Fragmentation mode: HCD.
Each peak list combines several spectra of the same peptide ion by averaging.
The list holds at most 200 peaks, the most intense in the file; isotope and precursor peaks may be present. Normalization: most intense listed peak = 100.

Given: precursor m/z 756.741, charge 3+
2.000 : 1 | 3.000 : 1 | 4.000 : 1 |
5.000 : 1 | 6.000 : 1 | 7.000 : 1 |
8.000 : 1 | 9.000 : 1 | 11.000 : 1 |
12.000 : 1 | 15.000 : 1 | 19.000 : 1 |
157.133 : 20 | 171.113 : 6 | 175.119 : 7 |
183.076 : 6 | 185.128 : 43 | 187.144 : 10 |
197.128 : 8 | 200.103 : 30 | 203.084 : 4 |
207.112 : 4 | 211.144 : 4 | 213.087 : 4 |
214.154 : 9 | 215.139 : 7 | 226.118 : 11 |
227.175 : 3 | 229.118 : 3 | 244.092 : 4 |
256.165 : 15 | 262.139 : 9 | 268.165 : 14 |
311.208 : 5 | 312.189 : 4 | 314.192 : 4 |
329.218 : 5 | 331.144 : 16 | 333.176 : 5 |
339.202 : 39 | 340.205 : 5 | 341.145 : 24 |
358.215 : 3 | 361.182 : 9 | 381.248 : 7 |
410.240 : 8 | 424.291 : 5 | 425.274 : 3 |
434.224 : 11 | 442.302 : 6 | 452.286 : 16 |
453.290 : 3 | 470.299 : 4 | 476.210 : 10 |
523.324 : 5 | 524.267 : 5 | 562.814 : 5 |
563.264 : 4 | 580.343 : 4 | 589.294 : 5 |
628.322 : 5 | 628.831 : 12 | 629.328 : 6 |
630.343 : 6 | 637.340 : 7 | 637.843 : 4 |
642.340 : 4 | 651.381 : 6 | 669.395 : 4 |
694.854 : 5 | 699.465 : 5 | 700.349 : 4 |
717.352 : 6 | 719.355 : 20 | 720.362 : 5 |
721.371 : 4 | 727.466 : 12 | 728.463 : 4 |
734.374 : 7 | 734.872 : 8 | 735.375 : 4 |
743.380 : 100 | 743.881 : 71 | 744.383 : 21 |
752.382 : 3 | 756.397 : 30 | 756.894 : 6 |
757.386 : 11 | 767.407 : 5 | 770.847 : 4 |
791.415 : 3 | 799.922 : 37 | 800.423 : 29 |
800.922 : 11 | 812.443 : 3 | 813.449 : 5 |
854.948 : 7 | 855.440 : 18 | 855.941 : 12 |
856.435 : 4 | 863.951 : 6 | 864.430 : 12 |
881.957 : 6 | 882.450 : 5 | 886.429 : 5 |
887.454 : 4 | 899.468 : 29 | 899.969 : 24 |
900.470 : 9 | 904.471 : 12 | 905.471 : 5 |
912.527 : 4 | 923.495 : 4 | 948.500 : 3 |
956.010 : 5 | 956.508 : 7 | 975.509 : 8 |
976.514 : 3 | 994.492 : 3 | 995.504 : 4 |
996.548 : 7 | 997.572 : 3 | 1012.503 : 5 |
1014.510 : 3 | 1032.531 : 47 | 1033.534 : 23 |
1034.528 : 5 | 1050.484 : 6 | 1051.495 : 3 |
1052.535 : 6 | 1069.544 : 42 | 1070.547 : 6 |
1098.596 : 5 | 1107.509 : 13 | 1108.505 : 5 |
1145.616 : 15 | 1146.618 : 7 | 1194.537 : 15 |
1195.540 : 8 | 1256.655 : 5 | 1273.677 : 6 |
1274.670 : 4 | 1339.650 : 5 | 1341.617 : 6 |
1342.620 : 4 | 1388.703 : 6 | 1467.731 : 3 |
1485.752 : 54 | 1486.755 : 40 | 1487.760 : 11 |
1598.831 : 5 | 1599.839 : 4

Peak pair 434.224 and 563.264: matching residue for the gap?
With a residue mass of 129.043, glutamate (E) matches the gap of 129.040.

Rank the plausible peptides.
#1 LAATIAQLPDQIGAK(cm)GVETADK, probability 99%

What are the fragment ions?
a(2) 157.133, b(2) 185.128, b(3) 256.165, y(2) 262.139, y(3) 333.176, b(4)-H2O 339.202, b(4)-H2O M+1 340.205, internal PDQ 341.145, internal AQLP 410.240, y(4) 434.224, a(5) 442.302, b(5)-H2O 452.286, b(5)-H2O M+1 453.290, b(5) 470.299, b(6)-H2O 523.324, y(5) 563.264, y(12)-H2O^2 628.831, y(12)-H2O^2 M+1 629.328, b(7)-H2O 651.381, b(7) 669.395, y(7) 719.355, y(7) M+1 720.362, y(7) M+2 721.371, y(14)-H2O^2 734.872, y(14)-H2O^2 M+1 735.375, y(15)-H2O^2 791.415, y(16)-H2O^2 855.440, y(16)-H2O^2 M+1 855.941, y(16)-H2O^2 M+2 856.435, y(8)-H2O 887.454, y(18)^2 956.508, y(21)-NH3^2 1069.544, y(12)-H2O 1256.655